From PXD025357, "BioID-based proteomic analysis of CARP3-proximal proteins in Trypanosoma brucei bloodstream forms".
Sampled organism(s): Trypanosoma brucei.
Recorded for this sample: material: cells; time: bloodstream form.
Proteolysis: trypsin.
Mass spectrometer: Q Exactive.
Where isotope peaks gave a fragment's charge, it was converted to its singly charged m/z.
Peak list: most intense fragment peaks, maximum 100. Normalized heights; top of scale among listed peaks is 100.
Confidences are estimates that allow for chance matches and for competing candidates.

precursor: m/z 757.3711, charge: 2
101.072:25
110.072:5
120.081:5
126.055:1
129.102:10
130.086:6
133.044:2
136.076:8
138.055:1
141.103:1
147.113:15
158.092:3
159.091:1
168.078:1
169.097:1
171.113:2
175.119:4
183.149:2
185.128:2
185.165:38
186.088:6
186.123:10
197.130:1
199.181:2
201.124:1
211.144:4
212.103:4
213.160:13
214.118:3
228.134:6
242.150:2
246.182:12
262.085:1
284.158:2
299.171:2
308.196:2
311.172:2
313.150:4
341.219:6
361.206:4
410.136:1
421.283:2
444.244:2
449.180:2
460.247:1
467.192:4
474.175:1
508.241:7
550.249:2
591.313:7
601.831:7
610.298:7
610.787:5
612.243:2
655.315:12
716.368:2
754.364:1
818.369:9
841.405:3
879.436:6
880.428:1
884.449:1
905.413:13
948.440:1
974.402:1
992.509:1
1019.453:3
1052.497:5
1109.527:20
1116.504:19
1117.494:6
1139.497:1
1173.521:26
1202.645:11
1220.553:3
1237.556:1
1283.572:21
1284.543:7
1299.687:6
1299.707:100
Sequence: LVQGPNSYFM(+15.99)DVK
Confidence in the match: very high, 99%
Competing matches: none found
Formula: C68H104N16O21S | Calculated monoisotopic mass: 1512.7283 Da | Backbone bonds with an ion: 11 of 12 | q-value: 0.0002 | Protein: 40S ribosomal protein S27, putative (Tb11.01.1475, Q383V7) | Taxon: Trypanosoma brucei | Residues whose order the peaks leave open: L1-V2
Explained peaks: immonium Q (101.072), immonium F (120.081), y_1-H2O (129.102), y_1-NH3 (130.086), immonium Y (136.076), y_1 (147.113), internal QG-CO (158.092), a_2 (185.165), internal QG (186.088), internal PN (212.103), b_2 (213.160), internal VQ (228.134), y_2 (246.182), b_3 (341.219), y_3 (361.206), internal FM(+15.99)D (410.136), y_4-CH4SO (444.244), y_4 (508.241), y_9-NH3²⁺ (550.249), y_5-CH4SO (591.313), y_5 (655.315), y_6 (818.369), y_7-CH4SO (841.405), y_7 (905.413), y_8 (1019.453), y_10-CH4SO (1109.527), y_9 (1116.504), y_10 (1173.521), y_11-H2O (1283.572), y_11-NH3 (1284.543)